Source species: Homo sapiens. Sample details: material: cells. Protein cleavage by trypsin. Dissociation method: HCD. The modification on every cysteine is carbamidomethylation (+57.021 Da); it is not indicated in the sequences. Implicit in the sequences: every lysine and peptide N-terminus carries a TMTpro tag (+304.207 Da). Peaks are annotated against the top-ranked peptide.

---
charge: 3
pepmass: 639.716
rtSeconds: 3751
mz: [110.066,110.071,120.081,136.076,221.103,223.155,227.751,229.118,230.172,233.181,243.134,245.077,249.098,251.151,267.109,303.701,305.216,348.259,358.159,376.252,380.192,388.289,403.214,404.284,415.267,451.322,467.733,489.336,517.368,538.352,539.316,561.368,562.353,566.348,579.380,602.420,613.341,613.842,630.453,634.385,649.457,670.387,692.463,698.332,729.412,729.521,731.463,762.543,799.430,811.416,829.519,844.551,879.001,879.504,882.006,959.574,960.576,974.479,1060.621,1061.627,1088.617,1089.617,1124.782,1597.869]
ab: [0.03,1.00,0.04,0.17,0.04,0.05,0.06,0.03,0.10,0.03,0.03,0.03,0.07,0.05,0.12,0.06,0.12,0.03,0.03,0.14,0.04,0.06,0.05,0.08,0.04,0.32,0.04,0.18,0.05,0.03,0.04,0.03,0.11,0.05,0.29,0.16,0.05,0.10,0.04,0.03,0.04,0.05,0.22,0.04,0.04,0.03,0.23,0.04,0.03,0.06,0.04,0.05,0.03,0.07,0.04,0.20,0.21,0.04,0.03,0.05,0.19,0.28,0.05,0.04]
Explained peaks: y1 at 451.322, y2 at 579.380, y4 at 829.519, y4^2 at 415.267, b3 at 731.463, b5 at 959.574, b6 at 1088.617, y2-H2O at 561.368, y2-NH3 at 562.353, a6 at 1060.621, int(VEE) at 358.159, int(ELH) at 380.192, immonium H at 110.071, cleaved tag at 305.216, b5 13C at 960.576
Suggested sequence: RRNVEELHQK
Posterior probability: 0.70
Other possibilities: RRNVEEHLQK [0.25]
Observed mass: 1916.126 Da